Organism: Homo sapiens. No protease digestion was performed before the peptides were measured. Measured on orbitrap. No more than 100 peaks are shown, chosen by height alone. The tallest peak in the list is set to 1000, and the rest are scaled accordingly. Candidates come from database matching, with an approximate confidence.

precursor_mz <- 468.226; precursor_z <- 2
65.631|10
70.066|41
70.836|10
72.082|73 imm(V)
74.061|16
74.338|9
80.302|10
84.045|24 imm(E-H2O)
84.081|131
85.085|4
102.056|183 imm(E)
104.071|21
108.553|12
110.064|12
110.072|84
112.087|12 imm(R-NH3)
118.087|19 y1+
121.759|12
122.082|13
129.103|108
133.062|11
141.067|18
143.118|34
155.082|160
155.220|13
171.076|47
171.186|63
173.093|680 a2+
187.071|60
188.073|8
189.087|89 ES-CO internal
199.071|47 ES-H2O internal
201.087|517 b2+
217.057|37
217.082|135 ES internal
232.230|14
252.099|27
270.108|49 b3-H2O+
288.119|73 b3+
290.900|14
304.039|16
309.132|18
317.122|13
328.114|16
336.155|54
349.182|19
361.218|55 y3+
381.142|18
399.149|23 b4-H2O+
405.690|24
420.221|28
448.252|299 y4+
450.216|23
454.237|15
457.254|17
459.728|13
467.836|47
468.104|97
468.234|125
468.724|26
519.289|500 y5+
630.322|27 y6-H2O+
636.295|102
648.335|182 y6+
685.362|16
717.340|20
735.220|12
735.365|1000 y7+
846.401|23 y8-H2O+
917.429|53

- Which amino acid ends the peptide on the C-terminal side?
  Valine, i.e. V.

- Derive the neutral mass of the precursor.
  934.437 Da, where the mass equals 2 times (m/z − 1.00728).

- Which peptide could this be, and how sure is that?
  AESEASSRV - high

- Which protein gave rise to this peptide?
  PHD and RING finger domain-containing protein 1 (PHRF1, Q9P1Y6), residues 729 to 737.

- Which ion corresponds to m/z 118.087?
  What appears at m/z 118.087 is y1+, namely the last residue (V), charge 1+.

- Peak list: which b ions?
  b2 and b3.

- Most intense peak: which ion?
  m/z 735.365 is identified as y7+, representing the last 7 residues (SEASSRV), charge 1+.